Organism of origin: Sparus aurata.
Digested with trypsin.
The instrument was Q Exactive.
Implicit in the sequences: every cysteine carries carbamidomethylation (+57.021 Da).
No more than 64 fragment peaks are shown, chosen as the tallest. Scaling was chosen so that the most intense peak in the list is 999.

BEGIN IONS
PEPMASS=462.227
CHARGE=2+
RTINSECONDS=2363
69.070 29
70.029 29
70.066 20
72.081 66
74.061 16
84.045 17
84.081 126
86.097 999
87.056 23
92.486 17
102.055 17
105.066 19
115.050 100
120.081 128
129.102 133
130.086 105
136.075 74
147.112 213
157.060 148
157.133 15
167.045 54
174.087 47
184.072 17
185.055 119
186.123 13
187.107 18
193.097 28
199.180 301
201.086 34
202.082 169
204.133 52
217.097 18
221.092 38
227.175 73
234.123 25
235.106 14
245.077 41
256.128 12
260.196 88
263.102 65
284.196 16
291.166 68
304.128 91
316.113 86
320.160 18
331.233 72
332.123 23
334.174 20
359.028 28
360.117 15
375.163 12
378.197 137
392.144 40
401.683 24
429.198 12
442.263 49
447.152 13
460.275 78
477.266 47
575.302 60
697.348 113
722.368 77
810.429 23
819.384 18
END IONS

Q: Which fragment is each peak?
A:
y1	147.112
y2	260.196
y3	331.233
y4	460.275
y5	575.302
y6	722.368
b2	202.082
y1-H2O	129.102
y1-NH3	130.086
y4-H2O	442.263
y7-NH3	819.384
b2-H2O	184.072
b2-NH3	185.055
b3-NH3	332.123
b4-NH3	447.152
a2	174.087
internal EA	201.086
internal FD-CO	235.106
internal DE	245.077
internal FD	263.102
internal DEA	316.113
internal FDE	392.144
internal DEAL	429.198
imm(E-H2O)	84.045
imm(K-NH3)	84.081
imm(L/I)	86.097
imm(N)	87.056
imm(E)	102.055
imm(F)	120.081

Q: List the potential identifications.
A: SNFDEALK
Estimated probability: 99%
Lower-ranked matches: none in contention
Looks chimeric with: ILGYVSSGK, 2+, precursor 462.26. Ions: y2 204.133, b2 227.175, b3 284.196, y3 291.166, y4 378.197, y5 477.266, y7 697.348, y8 810.429